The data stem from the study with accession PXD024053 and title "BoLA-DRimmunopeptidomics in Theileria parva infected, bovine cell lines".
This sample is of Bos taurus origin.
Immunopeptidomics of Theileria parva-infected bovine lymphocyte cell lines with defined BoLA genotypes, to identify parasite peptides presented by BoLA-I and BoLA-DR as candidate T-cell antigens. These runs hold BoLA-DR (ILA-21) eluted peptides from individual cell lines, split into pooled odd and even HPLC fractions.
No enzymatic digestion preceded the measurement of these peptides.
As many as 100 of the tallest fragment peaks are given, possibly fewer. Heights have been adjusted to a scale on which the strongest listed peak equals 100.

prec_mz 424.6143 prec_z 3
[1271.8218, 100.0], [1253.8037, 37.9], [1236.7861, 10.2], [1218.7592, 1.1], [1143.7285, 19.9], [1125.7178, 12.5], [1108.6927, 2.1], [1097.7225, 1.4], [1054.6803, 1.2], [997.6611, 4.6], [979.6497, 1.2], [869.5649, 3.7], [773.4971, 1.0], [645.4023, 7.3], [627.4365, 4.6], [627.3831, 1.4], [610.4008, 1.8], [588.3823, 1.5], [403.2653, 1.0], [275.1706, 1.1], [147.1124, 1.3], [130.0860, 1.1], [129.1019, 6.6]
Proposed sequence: KRLTKGGKKGAK
Confidence: 0.99
PTMs: none | Theoretical neutral mass: 1270.8197 Da | Mass error: +1.0 ppm | Bond coverage: 8 of 11
Matched peaks:
- 129.1019: y1-H2O
- 130.0860: y1-NH3
- 147.1124: y1
- 275.1706: y3
- 403.2653: y4
- 588.3823: y6
- 610.4008: b5-NH3
- 645.4023: y7
- 773.4971: y8
- 869.5649: b8
- 979.6497: b9-H2O
- 997.6611: b9
- 1054.6803: b10
- 1097.7225: a11
- 1108.6927: b11-NH3
- 1125.7178: b11
- 1143.7285: y11
- 1271.8218: prec